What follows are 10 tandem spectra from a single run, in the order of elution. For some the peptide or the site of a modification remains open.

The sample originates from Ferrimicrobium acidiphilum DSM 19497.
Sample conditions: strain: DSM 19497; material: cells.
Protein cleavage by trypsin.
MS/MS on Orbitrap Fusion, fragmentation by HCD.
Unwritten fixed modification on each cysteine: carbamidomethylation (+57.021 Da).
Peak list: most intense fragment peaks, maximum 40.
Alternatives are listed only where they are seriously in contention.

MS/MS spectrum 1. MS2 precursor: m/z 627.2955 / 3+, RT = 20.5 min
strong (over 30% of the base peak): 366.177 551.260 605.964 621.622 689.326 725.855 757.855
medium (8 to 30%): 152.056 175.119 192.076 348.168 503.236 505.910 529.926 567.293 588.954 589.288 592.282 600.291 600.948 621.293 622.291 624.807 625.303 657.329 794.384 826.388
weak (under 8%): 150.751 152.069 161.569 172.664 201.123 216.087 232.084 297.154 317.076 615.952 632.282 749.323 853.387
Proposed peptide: DIHHEDREQM(ox)VVAER
P(correct): 90%
Assigned peaks: 175.12 (y1) | 201.12 (a2) | 348.17 (b3-H2O) | 366.18 (b3) | 503.24 (b4) | 551.26 (y13+++) | 567.29 (y9++) | 588.95 (y14+++) | 605.96 (precursor-CH4SO+++) | 621.29 (precursor-H2O+++) | 621.62 (precursor-NH3+++) | 624.81 (y10++) | 632.28 (b5) | 657.33 (y11-CH4SO++) | 689.33 (y11++) | 725.86 (y12-CH4SO++) | 757.86 (y12++) | 794.38 (y13-CH4SO++) | 826.39 (y13++) | 853.39 (b14++)

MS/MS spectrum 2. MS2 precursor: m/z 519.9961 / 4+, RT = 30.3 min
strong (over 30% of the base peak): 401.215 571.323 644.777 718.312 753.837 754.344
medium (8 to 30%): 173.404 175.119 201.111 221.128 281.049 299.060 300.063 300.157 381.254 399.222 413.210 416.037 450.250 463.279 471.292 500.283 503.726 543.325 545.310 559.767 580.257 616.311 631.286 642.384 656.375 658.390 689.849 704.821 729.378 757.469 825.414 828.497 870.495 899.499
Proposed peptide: M(ox)DFVHHGTFAEFAAVPER
P(correct): 90%
Assigned peaks: 175.12 (y1) | 201.11 (y3++) | 401.22 (y3) | 500.28 (y4) | 571.32 (y5) | 580.26 (b10++) | 644.78 (b11++) | 718.31 (b12++) | 753.84 (b13++) | 754.34 (b13++ isotope) | 825.41 (y15-H2O++)

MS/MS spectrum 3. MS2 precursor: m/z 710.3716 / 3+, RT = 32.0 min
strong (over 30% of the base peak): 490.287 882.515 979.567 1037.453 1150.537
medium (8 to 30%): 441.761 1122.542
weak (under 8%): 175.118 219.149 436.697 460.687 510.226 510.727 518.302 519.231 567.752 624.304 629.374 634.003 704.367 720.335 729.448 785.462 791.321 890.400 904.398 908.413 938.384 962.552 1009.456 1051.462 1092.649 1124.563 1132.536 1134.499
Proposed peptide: VFSRDDSTELPPGVNQLVR
P(correct): 90%
Assigned peaks: 175.12 (y1) | 219.15 (a2) | 441.76 (y8++) | 490.29 (y9++) | 510.23 (b9-H2O++) | 510.73 (b9-H2O++ isotope) | 519.23 (b9++) | 624.30 (b11++) | 629.37 (y5) | 704.37 (precursor-H2O+++) | 720.34 (b6) | 785.46 (y7) | 882.52 (y8) | 890.40 (b8-H2O) | 908.41 (b8) | 979.57 (y9) | 1009.46 (a9) | 1037.45 (b9) | 1092.65 (y10) | 1122.54 (a10) | 1132.54 (b10-H2O) | 1150.54 (b10)

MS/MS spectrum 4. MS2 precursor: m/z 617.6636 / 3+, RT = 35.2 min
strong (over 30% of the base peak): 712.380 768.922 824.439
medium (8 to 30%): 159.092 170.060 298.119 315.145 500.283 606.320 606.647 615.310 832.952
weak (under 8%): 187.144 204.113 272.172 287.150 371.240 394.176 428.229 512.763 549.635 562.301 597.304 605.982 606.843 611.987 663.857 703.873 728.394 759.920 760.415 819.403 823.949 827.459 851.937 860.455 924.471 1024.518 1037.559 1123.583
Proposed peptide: WQLPDRVEVIDEVPR
P(correct): 99%
Assigned peaks: 159.09 (imm. W) | 272.17 (y2) | 287.15 (a2) | 298.12 (b2-NH3) | 315.15 (b2) | 371.24 (y3) | 428.23 (b3) | 500.28 (y4) | 512.76 (b8++) | 562.30 (b9++) | 597.30 (y5-H2O) | 611.99 (precursor-NH3+++) | 615.31 (y5) | 663.86 (y11++) | 703.87 (y12-NH3++) | 712.38 (y12++) | 728.39 (y6) | 759.92 (y13-H2O++) | 760.42 (y13-NH3++) | 768.92 (y13++) | 823.95 (y14-H2O++) | 824.44 (y14-NH3++) | 827.46 (y7) | 832.95 (y14++) | 1024.52 (b8) | 1037.56 (y9-H2O) | 1123.58 (b9)

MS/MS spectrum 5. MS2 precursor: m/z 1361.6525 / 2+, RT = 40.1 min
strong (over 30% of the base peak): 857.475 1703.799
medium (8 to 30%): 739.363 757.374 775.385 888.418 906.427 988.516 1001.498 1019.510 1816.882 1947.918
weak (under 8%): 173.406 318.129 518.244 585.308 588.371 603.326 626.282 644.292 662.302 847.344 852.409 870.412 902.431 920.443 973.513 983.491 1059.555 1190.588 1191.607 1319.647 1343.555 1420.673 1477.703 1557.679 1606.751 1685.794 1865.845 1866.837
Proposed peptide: TTDVTGSIMLPEGTEMAMPGDNITIK
P(correct): 99%
Assigned peaks: 318.13 (b3) | 518.24 (b5) | 588.37 (y5) | 644.29 (b7-H2O) | 662.30 (b7) | 739.36 (y14++) | 757.37 (b8-H2O) | 775.39 (b8) | 852.41 (y16++) | 857.48 (y8) | 888.42 (b9-H2O) | 906.43 (b9) | 988.52 (y9) | 1001.50 (b10-H2O) | 1019.51 (b10) | 1059.56 (y10) | 1190.59 (y11) | 1319.65 (y12) | 1420.67 (y13) | 1477.70 (y14) | 1606.75 (y15) | 1685.79 (y16-H2O) | 1703.80 (y16) | 1816.88 (y17) | 1865.85 (b18) | 1866.84 (b18 isotope) | 1947.92 (y18)

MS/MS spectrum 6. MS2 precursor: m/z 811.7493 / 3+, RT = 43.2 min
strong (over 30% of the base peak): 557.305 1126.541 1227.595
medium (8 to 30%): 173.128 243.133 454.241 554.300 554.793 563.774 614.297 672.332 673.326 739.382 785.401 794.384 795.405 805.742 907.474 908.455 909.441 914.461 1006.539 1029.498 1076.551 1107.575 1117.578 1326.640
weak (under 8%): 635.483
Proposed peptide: SLPGASPMGPVLVTPDELDPLGDR
P(correct): 90%
Assigned peaks: 173.13 (a2) | 243.13 (internal EL) | 557.31 (y5) | 563.77 (y10++) | 614.30 (y11++) | 672.33 (y6) | 805.74 (precursor-H2O+++) | 914.46 (y8) | 1029.50 (y9) | 1107.58 (b12) | 1126.54 (y10) | 1227.60 (y11) | 1326.64 (y12)

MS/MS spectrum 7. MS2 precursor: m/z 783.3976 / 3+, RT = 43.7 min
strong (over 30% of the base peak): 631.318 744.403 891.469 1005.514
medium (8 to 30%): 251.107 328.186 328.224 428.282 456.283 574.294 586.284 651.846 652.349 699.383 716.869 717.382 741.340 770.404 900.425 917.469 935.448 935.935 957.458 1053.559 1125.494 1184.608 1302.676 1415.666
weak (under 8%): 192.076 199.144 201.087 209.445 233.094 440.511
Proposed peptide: ETYPLLAEEPSINFLGNVEGR
P(correct): 90%
Assigned peaks: 201.09 (internal AE) | 574.29 (y5) | 586.28 (b5-H2O) | 631.32 (y6) | 651.85 (y12++) | 652.35 (y18+++) | 717.38 (b6) | 744.40 (y7) | 770.40 (b7-H2O) | 891.47 (y8) | 917.47 (b8) | 1005.51 (y9) | 1302.68 (y12)

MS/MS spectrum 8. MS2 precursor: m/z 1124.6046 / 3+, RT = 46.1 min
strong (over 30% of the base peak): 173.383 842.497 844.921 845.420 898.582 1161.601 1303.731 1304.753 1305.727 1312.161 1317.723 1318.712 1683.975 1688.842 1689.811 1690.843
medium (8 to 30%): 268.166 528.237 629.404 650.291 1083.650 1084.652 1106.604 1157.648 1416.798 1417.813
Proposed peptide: ALLADIHTYYPSASNAPGLLGYNAGLVVQAALK
P(correct): 60%
Assigned peaks: 268.17 (internal PGL) | 629.40 (y6) | 842.50 (y17++) | 844.92 (b16++) | 845.42 (b16++ isotope) | 898.58 (y9) | 1083.65 (y11) | 1084.65 (y11 isotope) | 1161.60 (b10) | 1303.73 (y13) | 1416.80 (y14) | 1417.81 (y14 isotope) | 1683.98 (y17) | 1688.84 (b16)

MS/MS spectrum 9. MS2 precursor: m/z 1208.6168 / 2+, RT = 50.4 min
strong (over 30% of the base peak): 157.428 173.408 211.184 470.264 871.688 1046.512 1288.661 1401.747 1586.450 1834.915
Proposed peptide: LDQILM(ox)GDLLEISDALIQDER
P(correct): 60%
Assigned peaks: 470.26 (b4) | 1046.51 (y9) | 1288.66 (y11) | 1401.75 (y12)

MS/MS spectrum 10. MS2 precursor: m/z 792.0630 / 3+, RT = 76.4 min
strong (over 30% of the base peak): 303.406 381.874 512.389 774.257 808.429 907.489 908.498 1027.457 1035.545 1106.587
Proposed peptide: FMYQTGTPTLQAQVEAFATAAK
P(correct): 60%
Assigned peaks: 808.43 (y8) | 907.49 (y9) | 908.50 (y9 isotope) | 1027.46 (b9) | 1035.55 (y10) | 1106.59 (y11)